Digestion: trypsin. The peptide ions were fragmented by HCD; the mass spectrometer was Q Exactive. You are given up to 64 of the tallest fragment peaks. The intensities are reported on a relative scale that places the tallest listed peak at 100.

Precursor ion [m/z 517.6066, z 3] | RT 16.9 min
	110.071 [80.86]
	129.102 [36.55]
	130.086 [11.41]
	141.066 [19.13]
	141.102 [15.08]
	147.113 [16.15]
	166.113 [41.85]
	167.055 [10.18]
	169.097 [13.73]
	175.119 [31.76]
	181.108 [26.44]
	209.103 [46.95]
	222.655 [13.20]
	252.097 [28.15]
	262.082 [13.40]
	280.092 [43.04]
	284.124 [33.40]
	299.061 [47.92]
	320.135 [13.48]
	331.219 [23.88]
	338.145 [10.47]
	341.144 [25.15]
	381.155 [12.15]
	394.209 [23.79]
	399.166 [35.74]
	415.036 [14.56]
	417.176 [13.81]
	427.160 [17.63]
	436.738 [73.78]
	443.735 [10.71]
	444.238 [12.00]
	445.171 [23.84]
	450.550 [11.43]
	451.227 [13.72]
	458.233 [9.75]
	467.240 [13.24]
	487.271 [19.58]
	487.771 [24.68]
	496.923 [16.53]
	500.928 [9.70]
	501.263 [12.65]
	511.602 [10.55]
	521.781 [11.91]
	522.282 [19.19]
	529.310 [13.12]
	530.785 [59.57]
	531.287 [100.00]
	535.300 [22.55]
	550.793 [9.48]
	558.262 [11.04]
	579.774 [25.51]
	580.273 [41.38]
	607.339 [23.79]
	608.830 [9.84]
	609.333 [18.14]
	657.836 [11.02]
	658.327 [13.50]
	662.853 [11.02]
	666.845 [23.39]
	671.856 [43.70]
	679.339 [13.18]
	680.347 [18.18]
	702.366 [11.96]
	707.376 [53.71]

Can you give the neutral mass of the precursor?
That works out to 1549.798 Da: (m/z − 1.00728) × 3.

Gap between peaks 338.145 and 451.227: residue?
With a residue mass of 113.084, leucine or isoleucine (L/I) matches the gap of 113.082.

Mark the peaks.
175.119 is y1 +R; 331.219 is y2 +R; 166.113 is y2^2+; 436.738 is y8^2+; 550.793 is y10^2+ +LD; 607.339 is y11^2+ +I; 671.856 is y12^2+ +E; 707.376 is y13^2+ +A; 209.103 is b2 +HA; 338.145 is b3 +E; 451.227 is b4 +I; 679.339 is b6 +LD; 662.853 is y12-18^2+; 320.135 is b3-18; 181.108 is a2; 511.602 is p-18^3+; 110.071 is imm(H)

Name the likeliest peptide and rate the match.
  HAEILDGQGALDRR 99%